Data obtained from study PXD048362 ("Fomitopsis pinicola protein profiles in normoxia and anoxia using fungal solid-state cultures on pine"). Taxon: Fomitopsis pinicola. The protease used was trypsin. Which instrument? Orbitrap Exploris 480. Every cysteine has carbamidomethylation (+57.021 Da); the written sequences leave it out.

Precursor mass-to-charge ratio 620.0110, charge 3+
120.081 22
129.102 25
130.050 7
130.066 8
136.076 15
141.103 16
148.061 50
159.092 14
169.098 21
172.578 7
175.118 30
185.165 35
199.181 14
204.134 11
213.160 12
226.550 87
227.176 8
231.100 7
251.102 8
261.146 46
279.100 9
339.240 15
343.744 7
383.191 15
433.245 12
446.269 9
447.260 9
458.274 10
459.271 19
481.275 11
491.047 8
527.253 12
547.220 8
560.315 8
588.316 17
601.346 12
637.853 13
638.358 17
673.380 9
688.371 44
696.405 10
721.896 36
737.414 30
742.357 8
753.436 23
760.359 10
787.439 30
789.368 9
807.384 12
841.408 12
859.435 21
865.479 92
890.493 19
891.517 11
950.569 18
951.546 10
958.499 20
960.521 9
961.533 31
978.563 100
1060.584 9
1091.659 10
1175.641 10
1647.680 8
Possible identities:
* LSHASYTVVLVGATGGLGR, probability 90%
Modifications: none | Precursor error: +0.2 ppm | Intensity explained: 18% | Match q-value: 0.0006 | Protein match: NmrA-like domain-containing protein (FOMPIDRAFT_1025493, S8DYP4) | Observed mass: 1857.011 Da | Order not fixed by the main ion series: L1-T7, G12-A13, G15-G18
Labelled peaks:
y8 688.371
y1 175.118
y9 787.439
b8 859.435
b9 958.499
y5 459.271
immonium Y 136.076
b8-H2O 841.408
b7 760.359
y14-NH3++ 673.380
y6 560.315
b7-H2O 742.357